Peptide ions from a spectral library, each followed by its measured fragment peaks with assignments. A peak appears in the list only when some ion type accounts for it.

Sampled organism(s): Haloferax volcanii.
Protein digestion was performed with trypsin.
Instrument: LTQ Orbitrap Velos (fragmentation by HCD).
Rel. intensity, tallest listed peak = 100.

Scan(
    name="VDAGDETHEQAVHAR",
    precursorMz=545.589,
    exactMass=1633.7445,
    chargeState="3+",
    m_z=np.array([110.071,159.076,173.055,175.119,187.071,187.108,215.102,239.114,244.092,245.077,246.156,267.108,359.122,366.189,383.215,474.242,482.281,524.770,553.321,580.279,664.352,675.311,681.377,702.325,710.836,768.352,792.414,793.391,810.421,947.478,1048.524,1177.575]),
    intensity=np.array([81,21,11,40,16,69,61,19,23,6,22,10,13,14,40,51,20,20,42,9,13,24,60,11,12,10,9,11,100,52,22,7]),
    assignment=["Imm-H","int. DA-CO","int. GD","y1","int. DA","a2","b2","int. TH","int. DAG","int. DE","y2","int. HE","int. DAGD","y3-NH3","y3","y8++","y4","y9++","y5","y10-H2O++","y6-NH3","y12++","y6","y13-NH3++","y13++","y14++","y7-H2O","y7-NH3","y7","y8","y9","y10"]
)
Est. probability: 0.99

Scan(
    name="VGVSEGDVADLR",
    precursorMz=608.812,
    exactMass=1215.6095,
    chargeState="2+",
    m_z=np.array([102.055,129.103,157.098,158.093,159.113,169.098,175.119,187.108,189.087,199.072,201.124,217.082,226.119,228.171,229.118,244.130,256.094,256.166,271.177,272.125,274.104,284.088,286.140,288.204,302.099,325.188,343.197,373.172,386.204,389.131,401.168,403.231,457.241,474.268,556.312,573.337,671.340,688.364,745.386,856.418,874.429,943.451,961.462,1060.530,1099.541,1117.551]),
    intensity=np.array([3,19,26,4,3,2,21,7,9,3,2,12,5,1,2,9,1,5,7,3,3,2,3,100,2,3,2,4,4,8,2,6,3,11,1,34,1,7,43,4,20,4,58,4,1,15]),
    assignment=["Imm-E","a2","b2","y1-NH3","int. VS-CO","int. VS-H2O","y1","int. VS","int. SE-CO","int. SE-H2O","int. DL-CO","int. SE","int. GVS-H2O","a3","int. DL","int. GVS","int. SEG-H2O","b3","y2-NH3","int. GDV","int. SEG","int. EGD-H2O","int. DVA","y2","int. EGD","b4-H2O","b4","int. GVSE","y3-NH3","int. SEGD","int. EGDV","y3","y4-NH3","y4","y5-NH3","y5","y6-NH3","y6","y7","y8-H2O","y8","y9-H2O","y9","y10","y11-H2O","y11"]
)
Est. probability: 0.99

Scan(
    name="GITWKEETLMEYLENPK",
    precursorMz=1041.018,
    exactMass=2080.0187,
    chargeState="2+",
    m_z=np.array([129.102,130.086,136.076,143.118,147.113,159.092,171.113,226.155,244.166,254.150,260.139,261.091,272.161,288.135,315.182,341.182,358.208,406.201,424.151,440.229,470.224,473.222,487.256,600.337,697.365,763.409,892.435,1023.473,1366.632]),
    intensity=np.array([56,6,20,43,16,100,29,18,81,11,25,16,32,21,13,16,29,8,9,11,6,11,10,16,7,9,8,11,9]),
    assignment=["y1-H2O","y1-NH3","Imm-Y","a2","y1","Imm-W","b2","y2-H2O","y2","b3-H2O","int. TW-CO","int. ME","b3","int. TW","int. WK","y3-NH3","y3","int. EYL","int. MEY","b4-H2O","y4-NH3","int. EETL","y4","y5","b6-H2O","y6","y7","y8","y11"]
)
Est. probability: 0.99

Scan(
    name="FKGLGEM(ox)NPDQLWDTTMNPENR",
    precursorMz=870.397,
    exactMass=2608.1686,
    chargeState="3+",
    m_z=np.array([120.081,159.092,175.119,213.087,276.171,289.163,341.146,498.230,515.256,629.303,760.339,861.394,893.417,962.439,1077.468,1105.517,1263.546,1346.626]),
    intensity=np.array([22,84,49,29,15,28,46,35,88,44,50,47,22,85,100,21,61,19]),
    assignment=["Imm-F","Imm-W","y1","int. PD","b2","y2","int. PDQ","y4-NH3","y4","y5","y6","y7","b8","y8","y9","b10","y10","b12"]
)
Est. probability: 0.99